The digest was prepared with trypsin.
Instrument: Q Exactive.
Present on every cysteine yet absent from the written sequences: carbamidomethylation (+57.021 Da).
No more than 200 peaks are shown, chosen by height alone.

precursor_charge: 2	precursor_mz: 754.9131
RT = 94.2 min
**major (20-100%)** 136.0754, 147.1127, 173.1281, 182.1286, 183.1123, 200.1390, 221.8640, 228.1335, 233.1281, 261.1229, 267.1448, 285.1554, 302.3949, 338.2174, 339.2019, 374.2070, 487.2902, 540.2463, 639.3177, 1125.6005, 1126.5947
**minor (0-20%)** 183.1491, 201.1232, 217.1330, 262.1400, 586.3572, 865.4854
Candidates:
  QVGVPYIIVFMN[Deamidated]K (confidence 98%)
Modifications: deamidation on N12
Elemental formula: C72H113N15O18S
Theoretical neutral mass: 1507.8109 Da
Matched intensity: 69%
Annotation:
a2+: 200.1390
int PYI: 374.2070
y9+: 1125.6005
int PY: 261.1229
Imm-Y: 136.0754
b3+: 285.1554
b2+: 228.1335
int PY-CO: 233.1281
b3-H2O+: 267.1448
y5+: 639.3177
y4+: 540.2463
y1+: 147.1127
int PYII: 487.2902
y9+ isotope: 1126.5947
int PYIIV: 586.3572
y7+: 865.4854
y2+: 262.1400